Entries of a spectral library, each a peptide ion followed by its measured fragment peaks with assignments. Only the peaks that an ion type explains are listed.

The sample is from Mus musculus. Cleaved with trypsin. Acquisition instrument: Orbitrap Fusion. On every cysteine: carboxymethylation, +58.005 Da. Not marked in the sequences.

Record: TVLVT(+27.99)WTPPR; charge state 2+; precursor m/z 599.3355
997.540:740 <y_8>
884.459:535 <y_7>
785.394:614 <y_6>
767.382:186 <y_6-H2O>
656.354:252 <y_5>
470.275:212 <y_4>
369.224:249 <y_3>
314.208:362 <b_3>
201.123:710 <b_2>
175.119:233 <y_1>
173.128:999 <a_2>
ID confidence: 90%

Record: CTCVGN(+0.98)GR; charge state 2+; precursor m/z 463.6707
765.319:94 <y_7>
664.271:999 <y_6>
503.256:434 <y_5>
424.083:125 <b_3>
406.075:138 <b_3-H2O>
404.189:902 <y_4>
263.069:362 <b_2>
245.059:304 <b_2-H2O>
235.074:597 <a_2>
232.140:758 <y_2>
134.027:394 <a_1>
ID confidence: 99%